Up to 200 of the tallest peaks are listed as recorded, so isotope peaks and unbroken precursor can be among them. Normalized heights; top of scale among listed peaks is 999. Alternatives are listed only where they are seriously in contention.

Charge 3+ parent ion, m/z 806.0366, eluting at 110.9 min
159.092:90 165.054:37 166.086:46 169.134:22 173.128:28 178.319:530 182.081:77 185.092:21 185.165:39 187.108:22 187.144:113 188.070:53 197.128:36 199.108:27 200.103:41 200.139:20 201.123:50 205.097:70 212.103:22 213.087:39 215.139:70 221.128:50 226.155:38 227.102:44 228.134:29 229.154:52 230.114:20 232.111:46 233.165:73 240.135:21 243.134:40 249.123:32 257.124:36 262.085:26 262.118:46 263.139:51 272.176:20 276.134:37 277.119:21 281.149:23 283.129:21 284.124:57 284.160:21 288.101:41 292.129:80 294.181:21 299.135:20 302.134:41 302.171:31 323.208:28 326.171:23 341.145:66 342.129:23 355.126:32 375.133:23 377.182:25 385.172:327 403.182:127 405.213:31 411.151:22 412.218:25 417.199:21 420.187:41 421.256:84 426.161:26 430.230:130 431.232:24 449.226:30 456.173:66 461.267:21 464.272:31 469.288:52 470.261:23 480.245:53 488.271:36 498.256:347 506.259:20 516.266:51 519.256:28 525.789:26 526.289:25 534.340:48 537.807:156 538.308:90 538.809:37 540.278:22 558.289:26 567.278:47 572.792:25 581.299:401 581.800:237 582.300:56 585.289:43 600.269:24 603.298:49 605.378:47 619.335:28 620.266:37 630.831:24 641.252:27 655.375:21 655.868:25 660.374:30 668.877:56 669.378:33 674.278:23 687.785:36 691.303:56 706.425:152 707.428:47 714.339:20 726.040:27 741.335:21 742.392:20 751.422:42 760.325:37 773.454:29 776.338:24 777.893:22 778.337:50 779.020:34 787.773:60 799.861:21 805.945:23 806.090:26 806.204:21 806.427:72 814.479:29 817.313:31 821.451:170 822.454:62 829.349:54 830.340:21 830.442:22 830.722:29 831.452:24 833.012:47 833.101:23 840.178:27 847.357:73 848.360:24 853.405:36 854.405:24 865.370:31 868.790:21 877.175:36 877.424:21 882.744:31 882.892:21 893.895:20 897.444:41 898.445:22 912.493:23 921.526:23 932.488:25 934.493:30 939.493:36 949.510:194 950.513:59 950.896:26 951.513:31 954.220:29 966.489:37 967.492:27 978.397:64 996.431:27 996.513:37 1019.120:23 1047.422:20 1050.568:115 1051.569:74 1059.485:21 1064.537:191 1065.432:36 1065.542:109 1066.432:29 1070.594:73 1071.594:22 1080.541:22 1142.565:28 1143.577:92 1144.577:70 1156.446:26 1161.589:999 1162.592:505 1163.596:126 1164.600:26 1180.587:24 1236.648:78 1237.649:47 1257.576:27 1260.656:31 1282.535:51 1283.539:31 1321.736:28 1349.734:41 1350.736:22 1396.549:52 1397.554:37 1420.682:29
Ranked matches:
  TFQQN[+0.9840]ASSMC[+57.0215]VPDQDTAIRVF	50%
  TFQQ[+0.9840]NASSMC[+57.0215]VPDQDTAIRVF	30%
  TFQ[+0.9840]QNASSMC[+57.0215]VPDQDTAIRVF	20%
Matched peaks for the leading candidate: y1 = 166.086, y3 = 421.256, y4 = 534.340, y5 = 605.378, y6 = 706.425, y7 = 821.451, y8 = 949.510, y9 = 1064.537, y10 = 1161.589, y10^2+ = 581.299, y11 = 1260.656, y11^2+ = 630.831, y12 = 1420.682, b2 = 249.123, b3 = 377.182, b5 = 620.266, b6 = 691.303, b7 = 778.337, b8 = 865.370, b10 = 1156.446, y8-NH3 = 932.488, y10-H2O = 1143.577, b6-NH3 = 674.278, b7-H2O = 760.325, b8-H2O = 847.357, b9-H2O = 978.397, a2 = 221.128, PDQ internal = 341.145, PDQD internal = 456.173, y10^2+ isotope = 581.800, y10^2+ 2nd isotope = 582.300, y6 isotope = 707.428, y7 isotope = 822.454, b8-H2O isotope = 848.360, y8 isotope = 950.513, y8 2nd isotope = 951.513, y9 isotope = 1065.542, y10-H2O isotope = 1144.577, y10 isotope = 1162.592, y10 2nd isotope = 1163.596, y10 3rd isotope = 1164.600

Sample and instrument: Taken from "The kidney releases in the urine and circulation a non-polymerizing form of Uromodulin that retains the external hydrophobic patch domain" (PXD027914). Taxon: Homo sapiens. Cleavage enzyme: chymotrypsin. Ion dissociation was performed by HCD.